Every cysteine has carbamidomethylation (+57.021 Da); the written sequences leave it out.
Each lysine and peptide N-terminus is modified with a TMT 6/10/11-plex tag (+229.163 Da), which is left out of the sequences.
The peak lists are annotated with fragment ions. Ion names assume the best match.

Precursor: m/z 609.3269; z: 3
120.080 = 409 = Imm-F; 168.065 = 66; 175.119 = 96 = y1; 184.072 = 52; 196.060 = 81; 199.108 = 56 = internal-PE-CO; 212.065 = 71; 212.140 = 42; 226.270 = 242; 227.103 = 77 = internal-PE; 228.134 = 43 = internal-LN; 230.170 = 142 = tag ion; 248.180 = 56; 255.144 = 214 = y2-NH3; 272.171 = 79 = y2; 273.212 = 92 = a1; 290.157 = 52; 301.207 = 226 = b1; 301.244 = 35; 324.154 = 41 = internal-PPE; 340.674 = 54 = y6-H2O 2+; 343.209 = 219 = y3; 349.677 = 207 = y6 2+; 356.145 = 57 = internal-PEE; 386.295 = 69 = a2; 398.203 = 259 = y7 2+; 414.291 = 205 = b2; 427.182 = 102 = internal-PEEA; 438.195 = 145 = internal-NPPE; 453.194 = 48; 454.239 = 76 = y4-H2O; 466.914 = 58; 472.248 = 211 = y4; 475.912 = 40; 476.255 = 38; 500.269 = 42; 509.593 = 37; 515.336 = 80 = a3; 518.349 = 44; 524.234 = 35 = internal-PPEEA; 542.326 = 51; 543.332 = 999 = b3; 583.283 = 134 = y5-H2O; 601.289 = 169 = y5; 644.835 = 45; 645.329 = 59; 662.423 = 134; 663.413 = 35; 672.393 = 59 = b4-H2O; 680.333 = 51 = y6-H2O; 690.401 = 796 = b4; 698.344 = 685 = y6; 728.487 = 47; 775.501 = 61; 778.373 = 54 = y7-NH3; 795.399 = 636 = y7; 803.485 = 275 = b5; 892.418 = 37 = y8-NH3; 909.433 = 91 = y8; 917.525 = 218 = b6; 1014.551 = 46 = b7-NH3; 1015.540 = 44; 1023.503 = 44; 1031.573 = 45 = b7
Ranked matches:
1. AIEFLNNPPEEAPR | very high
Mods: only the fixed ones; Chemical formula: C79[13C]4H129N20[15N]O25; Mass error: +0.9 ppm; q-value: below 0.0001; Protein match: La-related protein 7 (LARP7, Q4G0J3); Taxon: Homo sapiens; Measured neutral mass: 1824.959 Da

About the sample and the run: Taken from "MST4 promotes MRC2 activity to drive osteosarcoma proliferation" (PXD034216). The origin of the sample is Homo sapiens. Experimental condition: strain: SaOS-2; material: osteosarcoma cells; tmt mix: MST4 overexpression and empty vector control, three replicates each. Cleavage enzyme: trypsin. Acquisition: HCD on Orbitrap Fusion.